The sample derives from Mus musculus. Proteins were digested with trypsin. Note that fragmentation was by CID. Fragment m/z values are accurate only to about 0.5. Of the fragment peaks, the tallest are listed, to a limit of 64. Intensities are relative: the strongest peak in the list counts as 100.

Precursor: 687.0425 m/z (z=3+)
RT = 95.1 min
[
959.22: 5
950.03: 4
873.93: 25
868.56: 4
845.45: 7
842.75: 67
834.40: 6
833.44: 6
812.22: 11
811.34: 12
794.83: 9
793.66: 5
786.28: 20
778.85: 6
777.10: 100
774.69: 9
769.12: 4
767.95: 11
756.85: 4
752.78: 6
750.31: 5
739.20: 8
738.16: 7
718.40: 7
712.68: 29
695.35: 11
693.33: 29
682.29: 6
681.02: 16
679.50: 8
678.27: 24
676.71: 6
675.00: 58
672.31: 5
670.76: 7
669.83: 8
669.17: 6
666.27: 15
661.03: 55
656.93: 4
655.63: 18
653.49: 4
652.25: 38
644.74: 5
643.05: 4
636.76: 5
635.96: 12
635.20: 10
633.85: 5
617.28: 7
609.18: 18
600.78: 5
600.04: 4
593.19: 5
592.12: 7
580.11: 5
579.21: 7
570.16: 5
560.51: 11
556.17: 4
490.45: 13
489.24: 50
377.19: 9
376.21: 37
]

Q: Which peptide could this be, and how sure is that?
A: (+229.16)-LIETTSNMNSSYIK(+229.16) (confidence 99%)

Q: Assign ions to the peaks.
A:
376.21 → y(1)
377.19 → y(1) isotope
489.24 → y(2)
560.51 → b(8)²⁺
652.25 → y(3)
661.03 → b(10)²⁺
678.27 → y(10)-H2O²⁺
681.02 → p-H2O³⁺
695.35 → b(11)-H2O²⁺
777.10 → b(12)-H2O²⁺
786.28 → b(12)²⁺
842.75 → b(13)²⁺

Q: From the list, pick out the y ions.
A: y1, y2 and y3.